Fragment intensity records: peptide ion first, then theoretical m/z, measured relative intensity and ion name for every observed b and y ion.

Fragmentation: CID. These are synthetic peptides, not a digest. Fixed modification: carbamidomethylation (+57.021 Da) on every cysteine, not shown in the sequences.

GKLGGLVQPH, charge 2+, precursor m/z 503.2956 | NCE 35
mz=156.077 int=18 (y1),
mz=186.124 int=32 (b2),
mz=207.129 int=4 (b5++),
mz=253.130 int=43 (y2),
mz=299.208 int=21 (b3),
mz=313.205 int=3 (b7++),
mz=325.685 int=3 (y6++),
mz=354.195 int=4 (y7++),
mz=356.229 int=10 (b4),
mz=377.235 int=3 (b8++),
mz=381.188 int=13 (y3),
mz=410.737 int=7 (y8++),
mz=413.251 int=15 (b5),
mz=425.761 int=4 (b9++),
mz=474.785 int=25 (y9++),
mz=480.257 int=46 (y4),
mz=526.335 int=20 (b6),
mz=593.341 int=13 (y5),
mz=625.403 int=41 (b7),
mz=650.362 int=29 (y6),
mz=707.383 int=85 (y7),
mz=753.462 int=48 (b8),
mz=820.468 int=100 (y8),
mz=850.515 int=12 (b9)

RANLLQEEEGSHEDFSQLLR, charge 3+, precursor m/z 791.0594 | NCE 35
mz=288.203 int=7 (y2),
mz=342.188 int=3 (b3),
mz=382.227 int=3 (y6++),
mz=401.287 int=9 (y3),
mz=413.233 int=4 (b7++),
mz=455.272 int=8 (b4),
mz=504.261 int=3 (y8++),
mz=529.346 int=7 (y4),
mz=542.275 int=4 (b9++),
mz=568.357 int=26 (b5),
mz=570.786 int=2 (b10++),
mz=572.791 int=68 (y9++),
mz=614.302 int=2 (b11++),
mz=616.378 int=45 (y5),
mz=644.818 int=48 (y11++),
mz=682.831 int=30 (b12++),
mz=696.415 int=30 (b6),
mz=709.339 int=20 (y12++),
mz=747.353 int=50 (b13++),
mz=763.446 int=65 (y6),
mz=773.860 int=27 (y13++),
mz=804.866 int=45 (b14++),
mz=825.458 int=26 (b7),
mz=838.382 int=3 (y14++),
mz=878.473 int=100 (y7),
mz=902.411 int=2 (y15++),
mz=921.916 int=4 (b16++),
mz=954.500 int=42 (b8),
mz=958.953 int=6 (y16++),
mz=985.946 int=21 (b17++),
mz=1007.516 int=87 (y8),
mz=1015.495 int=2 (y17++),
mz=1042.488 int=26 (b18++),
mz=1072.516 int=4 (y18++),
mz=1083.543 int=46 (b9),
mz=1099.030 int=21 (b19++),
mz=1108.035 int=2 (y19++),
mz=1140.564 int=17 (b10),
mz=1144.575 int=21 (y9),
mz=1227.596 int=53 (b11),
mz=1231.607 int=4 (y10),
mz=1288.628 int=13 (y11),
mz=1417.671 int=6 (y12),
mz=1493.698 int=1 (b13)

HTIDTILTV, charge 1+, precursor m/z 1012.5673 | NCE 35
mz=352.198 int=3 (b3),
mz=467.225 int=13 (b4),
mz=568.273 int=13 (b5),
mz=661.377 int=1 (y6),
mz=681.357 int=62 (b6),
mz=774.461 int=1 (y7),
mz=794.441 int=100 (b7),
mz=895.488 int=94 (b8)

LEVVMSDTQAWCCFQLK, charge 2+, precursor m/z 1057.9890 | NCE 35
mz=342.202 int=6 (b3),
mz=388.255 int=4 (y3),
mz=441.271 int=8 (b4),
mz=535.324 int=9 (y4),
mz=572.311 int=8 (b5),
mz=659.343 int=4 (b6),
mz=695.354 int=27 (y5),
mz=772.337 int=1 (y12++),
mz=774.370 int=7 (b7),
mz=837.857 int=12 (y13++),
mz=855.385 int=100 (y6),
mz=875.418 int=13 (b8),
mz=887.391 int=16 (y14++),
mz=936.926 int=7 (y15++),
mz=1001.447 int=4 (y16++),
mz=1003.477 int=25 (b9),
mz=1041.464 int=89 (y7),
mz=1074.514 int=18 (b10),
mz=1112.502 int=66 (y8),
mz=1240.560 int=23 (y9),
mz=1260.593 int=39 (b11),
mz=1341.608 int=23 (y10),
mz=1420.624 int=11 (b12),
mz=1456.635 int=21 (y11),
mz=1543.667 int=45 (y12),
mz=1580.654 int=6 (b13),
mz=1674.707 int=20 (y13),
mz=1727.723 int=7 (b14),
mz=1773.776 int=4 (y14),
mz=1855.781 int=8 (b15),
mz=1968.865 int=6 (b16)

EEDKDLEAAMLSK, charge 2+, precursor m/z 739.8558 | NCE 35
mz=234.145 int=20 (y2),
mz=347.229 int=20 (y3),
mz=478.269 int=30 (y4),
mz=549.307 int=30 (y5),
mz=553.300 int=40 (y10++),
mz=610.813 int=70 (y11++),
mz=617.241 int=10 (b5),
mz=620.344 int=60 (y6),
mz=666.803 int=30 (b12++),
mz=675.334 int=20 (y12++),
mz=749.386 int=40 (y7),
mz=859.368 int=20 (b7),
mz=862.470 int=60 (y8),
mz=977.497 int=100 (y9),
mz=1001.442 int=10 (b9),
mz=1105.592 int=20 (y10),
mz=1132.483 int=20 (b10),
mz=1220.619 int=10 (y11),
mz=1245.567 int=20 (b11)

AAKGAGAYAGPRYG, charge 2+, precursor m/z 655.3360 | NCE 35
mz=239.103 int=1 (y2),
mz=271.176 int=4 (b3),
mz=328.198 int=9 (b4),
mz=381.201 int=2 (b9++),
mz=395.204 int=1 (y3),
mz=399.235 int=15 (b5),
mz=456.257 int=7 (b6),
mz=492.257 int=17 (y4),
mz=527.294 int=18 (b7),
mz=536.288 int=13 (b12++),
mz=549.278 int=41 (y5),
mz=584.299 int=82 (y12++),
mz=617.820 int=11 (b13++),
mz=619.817 int=21 (y13++),
mz=620.315 int=36 (y6),
mz=690.357 int=12 (b8),
mz=761.394 int=20 (b9),
mz=783.378 int=36 (y7),
mz=818.416 int=9 (b10),
mz=854.416 int=15 (y8),
mz=911.437 int=63 (y9),
mz=982.474 int=23 (y10),
mz=1039.496 int=100 (y11),
mz=1167.591 int=3 (y12)

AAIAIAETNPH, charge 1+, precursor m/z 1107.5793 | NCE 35
mz=327.203 int=21 (b4),
mz=367.172 int=15 (y3),
mz=440.287 int=36 (b5),
mz=468.220 int=68 (y4),
mz=511.324 int=62 (b6),
mz=597.263 int=32 (y5),
mz=640.366 int=63 (b7),
mz=668.300 int=69 (y6),
mz=741.414 int=70 (b8),
mz=781.384 int=46 (y7),
mz=852.421 int=51 (y8),
mz=855.457 int=100 (b9),
mz=952.510 int=65 (b10),
mz=965.505 int=32 (y9),
mz=1036.542 int=2 (y10)